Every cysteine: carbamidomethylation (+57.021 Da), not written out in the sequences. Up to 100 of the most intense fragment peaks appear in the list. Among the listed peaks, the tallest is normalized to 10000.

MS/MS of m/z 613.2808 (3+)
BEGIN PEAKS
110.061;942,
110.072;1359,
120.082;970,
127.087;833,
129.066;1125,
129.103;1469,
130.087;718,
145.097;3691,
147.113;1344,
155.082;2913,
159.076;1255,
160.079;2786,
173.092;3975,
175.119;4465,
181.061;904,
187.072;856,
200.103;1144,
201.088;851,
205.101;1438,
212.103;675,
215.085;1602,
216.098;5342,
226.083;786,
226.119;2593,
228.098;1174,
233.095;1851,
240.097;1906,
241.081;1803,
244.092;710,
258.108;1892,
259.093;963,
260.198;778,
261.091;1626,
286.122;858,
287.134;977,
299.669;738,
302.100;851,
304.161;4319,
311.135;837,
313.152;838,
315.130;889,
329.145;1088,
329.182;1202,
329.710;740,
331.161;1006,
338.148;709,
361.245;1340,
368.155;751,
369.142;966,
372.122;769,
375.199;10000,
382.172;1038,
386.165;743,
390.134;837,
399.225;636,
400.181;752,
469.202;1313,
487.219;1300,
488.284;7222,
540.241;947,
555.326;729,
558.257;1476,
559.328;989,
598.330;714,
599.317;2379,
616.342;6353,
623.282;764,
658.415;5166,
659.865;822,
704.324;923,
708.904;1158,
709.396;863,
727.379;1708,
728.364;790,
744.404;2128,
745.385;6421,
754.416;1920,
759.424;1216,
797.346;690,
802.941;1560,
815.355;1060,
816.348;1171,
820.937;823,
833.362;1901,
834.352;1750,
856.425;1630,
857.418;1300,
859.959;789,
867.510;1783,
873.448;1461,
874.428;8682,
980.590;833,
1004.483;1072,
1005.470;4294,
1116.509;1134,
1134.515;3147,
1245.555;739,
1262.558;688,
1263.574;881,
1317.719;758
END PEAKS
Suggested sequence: ATASSSAQEMEQ(+0.98)QLAER, 0.99
Modifications: deamidation on Q12 | Chemical formula: C72H120N22O32S | Theoretical neutral mass: 1836.8160 Da | Precursor mass error: +2.5 ppm | Explained intensity: 61% | From protein: COP9 signalosome complex subunit 7b (COPS7B, Q9H9Q2) | Protein's organism: Homo sapiens | Neutral mass: 1836.821 Da | Order not fixed by the main ion series: A1-T2, A3-S4, S5-A7
Assigned peaks: 145.097 a2; 155.082 b2-18; 159.076 internal-AS; 173.092 b2; 175.119 y1; 200.103 internal-AQ; 201.088 internal-AE; 226.119 b3-18; 233.095 internal-EM-28; 240.097 internal-QE-18; 241.081 internal-EQ(+0.98)-18; 258.108 internal-QE; 259.093 internal-EQ(+0.98); 261.091 internal-EM; 287.134 y2-17; 299.669 y5-18^2; 304.161 y2; 311.135 internal-AQE-18; 313.152 b4-18; 329.145 internal-AQE; 331.161 b4; 372.122 internal-EME-18; 375.199 y3; 390.134 internal-EME; 400.181 b5-18; 487.219 b6-18; 488.284 y4; 558.257 b7-18; 598.330 y5-18; 599.317 y5-17; 616.342 y5; 623.282 y10-17^2; 704.324 b8; 727.379 y6-18; 728.364 y6-17; 745.385 y6; 815.355 b9-18; 833.362 b9; 856.425 y7-18; 874.428 y7; 1005.470 y8; 1116.509 y9-18; 1134.515 y9; 1245.555 y10-17; 1262.558 y10

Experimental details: The sample was sourced from Homo sapiens. Proteins were cut into peptides with trypsin. How were the ions fragmented? By HCD.